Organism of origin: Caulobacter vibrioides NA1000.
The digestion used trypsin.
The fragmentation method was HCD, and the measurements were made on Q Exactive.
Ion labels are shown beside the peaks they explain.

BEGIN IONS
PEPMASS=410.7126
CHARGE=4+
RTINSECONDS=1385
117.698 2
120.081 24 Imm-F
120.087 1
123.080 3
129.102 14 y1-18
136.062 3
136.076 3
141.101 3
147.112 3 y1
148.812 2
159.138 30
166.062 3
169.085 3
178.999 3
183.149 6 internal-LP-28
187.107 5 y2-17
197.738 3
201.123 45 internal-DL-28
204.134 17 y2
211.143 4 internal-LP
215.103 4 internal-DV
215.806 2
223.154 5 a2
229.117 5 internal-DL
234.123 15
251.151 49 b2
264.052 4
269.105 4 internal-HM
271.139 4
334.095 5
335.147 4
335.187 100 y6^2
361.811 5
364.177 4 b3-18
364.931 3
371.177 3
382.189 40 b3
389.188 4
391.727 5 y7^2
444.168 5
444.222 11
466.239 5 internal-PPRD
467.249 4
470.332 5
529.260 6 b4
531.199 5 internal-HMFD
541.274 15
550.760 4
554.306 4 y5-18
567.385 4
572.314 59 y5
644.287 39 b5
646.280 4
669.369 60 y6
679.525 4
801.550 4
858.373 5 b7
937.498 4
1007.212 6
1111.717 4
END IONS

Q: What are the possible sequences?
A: LHMFDVDLPPRDGK (secure, 99%)

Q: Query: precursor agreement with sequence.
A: The computed m/z is 410.7120; the error is therefore +1.5 ppm.

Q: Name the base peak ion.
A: The ion y6^2 accounts for m/z 335.187: the last 6 residues (PPRDGK), charge 2+.